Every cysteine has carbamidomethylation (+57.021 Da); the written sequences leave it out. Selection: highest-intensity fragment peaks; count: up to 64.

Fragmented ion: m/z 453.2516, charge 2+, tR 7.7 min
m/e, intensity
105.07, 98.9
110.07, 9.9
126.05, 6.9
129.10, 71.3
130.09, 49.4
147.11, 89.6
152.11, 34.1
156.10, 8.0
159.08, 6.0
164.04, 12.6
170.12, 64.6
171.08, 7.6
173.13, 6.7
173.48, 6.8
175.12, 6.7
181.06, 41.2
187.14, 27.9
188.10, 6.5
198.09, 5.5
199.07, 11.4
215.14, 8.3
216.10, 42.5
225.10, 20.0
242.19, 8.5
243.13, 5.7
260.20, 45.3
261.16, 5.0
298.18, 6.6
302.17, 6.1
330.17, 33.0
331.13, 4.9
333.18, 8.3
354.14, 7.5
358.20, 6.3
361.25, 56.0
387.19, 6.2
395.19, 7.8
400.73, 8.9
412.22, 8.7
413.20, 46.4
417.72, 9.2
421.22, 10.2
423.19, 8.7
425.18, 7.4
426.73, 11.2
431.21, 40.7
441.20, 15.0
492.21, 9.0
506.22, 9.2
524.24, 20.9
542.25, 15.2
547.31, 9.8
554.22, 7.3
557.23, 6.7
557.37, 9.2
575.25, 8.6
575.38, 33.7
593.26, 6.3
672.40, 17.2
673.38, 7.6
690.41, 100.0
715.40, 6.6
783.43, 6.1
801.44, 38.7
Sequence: SQDK(hib)TLK (high, 90%)
Share of listed intensity explained: 52%; Bond coverage: 5 of 6; Source protein: Monoglyceride lipase (Mgll, O35678); Taxon: Mus musculus; Neutral mass: 904.489 Da; Residues whose order the peaks leave open: S1-Q2
Peak labels: 129.10 is y(1)-H2O, 130.09 is y(1)-NH3, 147.11 is y(1), 188.10 is a(2), 198.09 is b(2)-H2O, 199.07 is b(2)-NH3, 216.10 is b(2), 242.19 is y(2)-H2O, 260.20 is y(2), 331.13 is b(3), 361.25 is y(3), 400.73 is y(6)-H2O 2+, 413.20 is int. DK(hib)T-H2O, 431.21 is int. DK(hib)T, 557.37 is y(4)-H2O, 575.38 is y(4), 672.40 is y(5)-H2O, 673.38 is y(5)-NH3, 690.41 is y(5), 801.44 is y(6)-NH3

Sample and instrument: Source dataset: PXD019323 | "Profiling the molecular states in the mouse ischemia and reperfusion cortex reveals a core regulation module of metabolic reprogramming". Organism of origin: Mus musculus. Proteins were subjected to digestion with trypsin. Fragmentation: HCD; instrument: Q Exactive Plus.